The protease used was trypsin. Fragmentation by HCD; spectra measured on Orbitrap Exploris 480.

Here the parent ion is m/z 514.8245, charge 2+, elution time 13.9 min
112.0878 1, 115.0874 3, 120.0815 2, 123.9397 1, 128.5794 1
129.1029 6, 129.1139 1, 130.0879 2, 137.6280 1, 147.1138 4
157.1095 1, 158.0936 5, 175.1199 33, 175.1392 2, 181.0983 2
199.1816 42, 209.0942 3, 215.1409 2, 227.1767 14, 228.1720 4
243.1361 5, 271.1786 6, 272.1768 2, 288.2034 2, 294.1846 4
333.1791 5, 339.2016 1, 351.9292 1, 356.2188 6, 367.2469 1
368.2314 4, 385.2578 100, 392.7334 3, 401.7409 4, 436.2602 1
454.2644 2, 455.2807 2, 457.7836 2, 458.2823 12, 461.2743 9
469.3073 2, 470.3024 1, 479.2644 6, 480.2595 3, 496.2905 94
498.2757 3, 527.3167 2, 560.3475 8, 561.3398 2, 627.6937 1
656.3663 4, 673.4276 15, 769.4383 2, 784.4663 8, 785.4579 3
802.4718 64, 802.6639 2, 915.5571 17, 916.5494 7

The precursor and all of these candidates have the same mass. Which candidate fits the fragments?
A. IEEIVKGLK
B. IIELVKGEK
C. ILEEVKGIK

Choose B, IIELVKGEK.

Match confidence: very strong, 99%
Assigned peaks: 802.4718 [y7+]; 199.1816 [a2+]; 915.5571 [y8+]; 673.4276 [y6+]; 227.1767 [b2+]; 458.2823 [y8++]; 461.2743 [y4+]; 560.3475 [y5+]; 784.4663 [y7-H2O+]; 129.1029 [y1-H2O+]; 356.2188 [b3+]; 333.1791 [y3+]; 401.7409 [y7++]; 147.1138 [y1+]; 392.7334 [y7-H2O++]; 469.3073 [b4+]; 130.0879 [y1-NH3+]; 470.3024 [ELVK internal]